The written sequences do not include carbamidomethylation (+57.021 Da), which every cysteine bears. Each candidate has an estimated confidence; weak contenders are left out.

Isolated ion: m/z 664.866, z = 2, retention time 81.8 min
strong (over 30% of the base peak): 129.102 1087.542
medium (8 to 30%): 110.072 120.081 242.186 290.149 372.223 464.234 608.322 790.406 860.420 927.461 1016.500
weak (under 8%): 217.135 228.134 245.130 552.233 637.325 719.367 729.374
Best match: LKAGVMLEDGPAK
Posterior probability: 99%
Also possible: nothing close
Elemental formula: C58H101N15O18S
Taxon: Pseudomonas putida
Stretches of unproven order: G4-V5, L7-D9, G10-K13
Annotation:
mz,ion
129.10,y(1)-H2O+
1087.54,y(11)+
372.22,y(4)+
608.32,y(12)++
242.19,b(2)+
1016.50,y(10)+
860.42,y(8)+
228.13,AGV internal
729.37,y(7)+

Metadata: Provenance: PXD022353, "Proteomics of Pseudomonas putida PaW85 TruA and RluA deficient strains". organism=Pseudomonas putida KT2440. Sample conditions: strain: PaW85 (KT2440 isogenic); material: whole cells; genotype: rluA deletion; medium: M9 glucose + casamino acids; time: mid-log phase. Protein digestion was performed with trypsin. Acquired on LTQ Orbitrap XL.